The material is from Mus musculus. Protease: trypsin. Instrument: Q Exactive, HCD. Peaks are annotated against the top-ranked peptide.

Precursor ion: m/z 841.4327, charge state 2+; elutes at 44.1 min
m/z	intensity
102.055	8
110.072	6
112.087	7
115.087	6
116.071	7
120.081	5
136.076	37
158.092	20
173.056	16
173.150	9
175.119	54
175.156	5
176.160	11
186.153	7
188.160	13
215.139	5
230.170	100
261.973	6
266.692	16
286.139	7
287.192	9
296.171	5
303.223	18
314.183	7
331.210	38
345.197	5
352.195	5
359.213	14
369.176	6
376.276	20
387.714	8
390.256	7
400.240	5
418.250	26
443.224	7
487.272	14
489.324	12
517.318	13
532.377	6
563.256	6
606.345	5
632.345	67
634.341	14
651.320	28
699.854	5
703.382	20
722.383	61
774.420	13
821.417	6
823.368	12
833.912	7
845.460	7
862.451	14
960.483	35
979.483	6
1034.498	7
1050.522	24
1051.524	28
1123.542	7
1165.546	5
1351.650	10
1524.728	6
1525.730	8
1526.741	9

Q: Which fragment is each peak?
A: 175.119 -> y1 +R, 331.210 -> y3 +GV, 722.383 -> y6 +YVE, 979.483 -> y9 +AAD, 1050.522 -> y10 +A, 1165.546 -> y11 +D, 418.250 -> b2 +[TMT6plex]-TS, 517.318 -> b3 +V, 632.345 -> b4 +D, 703.382 -> b5 +A, 774.420 -> b6 +A, 845.460 -> b7 +A, 960.483 -> b8 +D, 1123.542 -> b9 +Y, 1351.650 -> b11 +VE, 158.092 -> y1-NH3, 314.183 -> y3-NH3, 443.224 -> y4-NH3, 400.240 -> b2-H2O, 303.223 -> a1, 390.256 -> a2, 489.324 -> a3, 286.139 -> internal VDA, 102.055 -> immonium E, 112.087 -> immonium R-NH3, 136.076 -> immonium Y, 230.170 -> tag ion, 1051.524 -> y10 isotope

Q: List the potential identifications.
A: [TMT6plex]-TSVDAAADYVEGVR
Match probability: 0.99